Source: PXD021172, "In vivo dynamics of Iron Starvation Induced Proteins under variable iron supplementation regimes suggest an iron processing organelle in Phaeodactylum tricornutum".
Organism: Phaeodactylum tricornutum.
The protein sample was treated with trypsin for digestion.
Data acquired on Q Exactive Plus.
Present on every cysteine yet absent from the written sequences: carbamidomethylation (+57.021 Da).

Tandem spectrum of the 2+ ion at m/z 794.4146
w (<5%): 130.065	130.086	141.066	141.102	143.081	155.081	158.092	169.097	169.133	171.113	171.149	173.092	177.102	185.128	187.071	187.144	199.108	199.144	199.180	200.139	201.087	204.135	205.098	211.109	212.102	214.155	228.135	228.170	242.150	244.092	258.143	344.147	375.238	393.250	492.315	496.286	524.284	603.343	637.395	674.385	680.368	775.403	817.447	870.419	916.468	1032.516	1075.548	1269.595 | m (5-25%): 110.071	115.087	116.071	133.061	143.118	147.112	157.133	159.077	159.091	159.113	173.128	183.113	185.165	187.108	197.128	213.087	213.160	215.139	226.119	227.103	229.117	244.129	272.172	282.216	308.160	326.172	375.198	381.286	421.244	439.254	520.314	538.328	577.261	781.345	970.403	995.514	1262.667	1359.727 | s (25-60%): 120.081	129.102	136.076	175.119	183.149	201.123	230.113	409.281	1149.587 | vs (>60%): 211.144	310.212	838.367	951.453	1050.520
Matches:
  EVPLVVIGGFSDAER | 90%
Chemical formula: C71H114N18O23
Calculated mass: 1586.8304 Da
Share of listed intensity explained: 69%
Bond coverage: 10 of 14
Species: Phaeodactylum tricornutum
Precursor neutral mass: 1586.815 Da
Marked peaks: y8 838.367; internal PL 211.144; y9 951.453; y10 1050.520; internal VPL 310.212; imm(F) 120.081; internal PL-CO 183.149; y1 175.119; internal VPLV 409.281; a2 201.123; y11 1149.587; y7 781.345; b2 229.117; y3 375.198; b4 439.254; y13 1359.727; internal LV-CO 185.165; b5 538.328; internal IG-CO 143.118; b3-H2O 308.160; b4-H2O 421.244; internal LV 213.160; y12 1262.667; y5 577.261; b5-H2O 520.314; internal VP 197.128; b3 326.172; internal DA-CO 159.077; y13 2+ 680.368; internal AE 201.087; y1-NH3 158.092; internal IGG 228.135; internal IG 171.113; internal DA 187.071; internal GF-CO 177.102; internal VV 199.144; internal VP-CO 169.133; internal GF 205.098; b2-H2O 211.109; internal VV-CO 171.149; b6 637.395; y10-H2O 1032.516; internal AE-CO 173.092